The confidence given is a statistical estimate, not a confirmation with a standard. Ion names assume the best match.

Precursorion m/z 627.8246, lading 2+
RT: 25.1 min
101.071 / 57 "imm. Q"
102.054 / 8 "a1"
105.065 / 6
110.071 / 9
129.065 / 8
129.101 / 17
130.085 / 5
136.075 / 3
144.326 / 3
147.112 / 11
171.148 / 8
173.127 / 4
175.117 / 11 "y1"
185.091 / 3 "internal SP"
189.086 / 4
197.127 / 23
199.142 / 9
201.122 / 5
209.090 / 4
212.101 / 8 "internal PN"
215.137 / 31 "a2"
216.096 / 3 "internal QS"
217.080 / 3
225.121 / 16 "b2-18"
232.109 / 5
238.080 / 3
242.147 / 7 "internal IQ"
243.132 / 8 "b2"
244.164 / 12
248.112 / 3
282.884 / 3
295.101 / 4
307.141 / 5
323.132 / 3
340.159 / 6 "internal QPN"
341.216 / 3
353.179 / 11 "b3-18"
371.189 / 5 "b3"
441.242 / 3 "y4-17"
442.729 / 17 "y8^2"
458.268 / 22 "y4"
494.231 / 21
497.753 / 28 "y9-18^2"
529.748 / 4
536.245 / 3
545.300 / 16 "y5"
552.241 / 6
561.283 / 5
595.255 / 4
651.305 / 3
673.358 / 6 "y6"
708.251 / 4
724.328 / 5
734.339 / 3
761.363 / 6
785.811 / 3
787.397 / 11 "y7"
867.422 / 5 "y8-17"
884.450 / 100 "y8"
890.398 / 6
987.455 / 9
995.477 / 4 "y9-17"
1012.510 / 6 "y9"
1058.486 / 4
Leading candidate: EIQPNQSPSVR (0.99)
PTMs: none
Chemical formula: C52H87N17O19
Monoisotopic mass: 1253.6364 Da
Precursor mass error: -1.4 ppm
Share of listed intensity explained: 61%
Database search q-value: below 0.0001
Source protein: Interleukin 16 (IL16, A0A671TQB0)
Protein's organism: Sparus aurata
Neutral mass: 1253.635 Da
Order taken from the database: E1-I2, P8-V10
Probable second peptide in the scan: VVAPEAEPESTK [z=2] - 147.112 is y1 | 199.142 is b2 | 561.283 is y5 | 761.363 is y7 | 890.398 is y8 | 987.455 is y9 | 1058.486 is y10

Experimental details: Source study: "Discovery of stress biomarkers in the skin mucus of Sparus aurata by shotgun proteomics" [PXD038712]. Organism of origin: Sparus aurata. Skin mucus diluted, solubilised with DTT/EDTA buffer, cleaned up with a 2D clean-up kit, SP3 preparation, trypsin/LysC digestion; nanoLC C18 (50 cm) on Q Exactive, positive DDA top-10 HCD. Protease used: trypsin. Which instrument? Q Exactive.